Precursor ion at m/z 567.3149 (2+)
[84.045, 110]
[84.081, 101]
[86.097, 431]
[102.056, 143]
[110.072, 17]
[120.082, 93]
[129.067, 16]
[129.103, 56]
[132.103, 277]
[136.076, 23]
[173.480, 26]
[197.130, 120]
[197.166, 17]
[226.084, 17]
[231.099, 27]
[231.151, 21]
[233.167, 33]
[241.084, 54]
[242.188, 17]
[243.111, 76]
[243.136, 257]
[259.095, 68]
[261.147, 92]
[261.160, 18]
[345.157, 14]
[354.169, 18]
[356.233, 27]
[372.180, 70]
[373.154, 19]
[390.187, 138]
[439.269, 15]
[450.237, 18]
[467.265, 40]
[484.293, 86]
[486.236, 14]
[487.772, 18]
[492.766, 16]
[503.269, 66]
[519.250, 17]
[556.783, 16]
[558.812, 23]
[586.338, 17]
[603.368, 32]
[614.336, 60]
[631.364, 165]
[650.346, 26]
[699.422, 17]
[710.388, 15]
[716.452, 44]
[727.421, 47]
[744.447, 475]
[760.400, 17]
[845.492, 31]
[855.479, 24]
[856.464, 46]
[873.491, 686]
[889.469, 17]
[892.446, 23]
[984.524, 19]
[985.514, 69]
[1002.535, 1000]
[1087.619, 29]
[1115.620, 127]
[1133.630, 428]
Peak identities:
y1 +I: 132.103
y2 +E: 261.147
y3 +E: 390.187
y4 +I: 503.269
y5 +F: 650.346
y7 +NQ: 892.446
b2 +KI: 242.188
b3 +N: 356.233
b4 +Q: 484.293
b5 +F: 631.364
b6 +I: 744.447
b7 +E: 873.491
b8 +E: 1002.535
y2-H2O: 243.136
y3-H2O: 372.180
y6-H2O: 760.400
b4-NH3: 467.265
b5-NH3: 614.336
b6-NH3: 727.421
b7-H2O: 855.479
b7-NH3: 856.464
b8-H2O: 984.524
b8-NH3: 985.514
b8-H2O^2: 492.766
a5: 603.368
a6: 716.452
a7: 845.492
p-NH3^2: 558.812
p: 1133.630
EE-CO internal: 231.099
FI-CO internal: 233.167
EE-H2O internal: 241.084
NQ internal: 243.111
EE internal: 259.095
FI internal: 261.160
FIEE internal: 519.250
imm(E-H2O): 84.045
imm(K-NH3): 84.081
imm(L/I): 86.097
imm(E): 102.056
imm(F): 120.082
Possible identities: {"KINQFIEEI": 0.99}
Calculated monoisotopic mass: 1132.6128 Da
Mass error: +2.1 ppm
Explained intensity: 89%
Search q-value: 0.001
Protein match: Intraflagellar transport protein 74 homolog (IFT74, Q96LB3)
Location: 332-340
Taxon: Homo sapiens
Observed mass: 1132.615 Da
Order taken from the database: K1-I2

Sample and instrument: Sample from Homo sapiens. Conditions of this sample: run type: fraction series; strain: SK-N-MC expressing HLA-A*02:01; material: cells; health: Ewing sarcoma; treatment: untreated; extract: HLA class I peptides (bb7.2 immunoprecipitation); fraction: 6. No protease was used to prepare these peptides. The instrument in this experiment was Orbitrap Fusion.